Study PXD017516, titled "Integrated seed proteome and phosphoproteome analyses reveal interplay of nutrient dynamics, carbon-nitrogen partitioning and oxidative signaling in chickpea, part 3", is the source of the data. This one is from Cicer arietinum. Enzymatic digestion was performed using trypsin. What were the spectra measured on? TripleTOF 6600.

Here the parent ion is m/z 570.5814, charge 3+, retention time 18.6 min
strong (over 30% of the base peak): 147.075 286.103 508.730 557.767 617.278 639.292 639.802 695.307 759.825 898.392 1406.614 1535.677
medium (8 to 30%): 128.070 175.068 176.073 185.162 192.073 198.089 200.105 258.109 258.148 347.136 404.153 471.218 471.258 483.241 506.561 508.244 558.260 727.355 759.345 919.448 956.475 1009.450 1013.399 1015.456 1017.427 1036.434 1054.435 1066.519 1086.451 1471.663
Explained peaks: y5 = 617.278 | y8 +FNH = 1015.456 | y9(2+) +V = 557.767 | y10(2+) +Y = 639.292 | y11 +E = 1406.614 | y12 +E = 1535.677 | b2 +SS = 175.068 | y11-NH3(2+) = 695.307 | y12-CH4SO = 1471.663 | y12-H2O(2+) = 759.345 | y12-NH3(2+) = 759.825 | b3-H2O = 286.103 | a2 = 147.075
Possible sequences:
1. SSEEYVFNHAHM[Oxidation]SR | 0.90
Matched intensity: 51% | Backbone bonds with an ion: 6 of 13 | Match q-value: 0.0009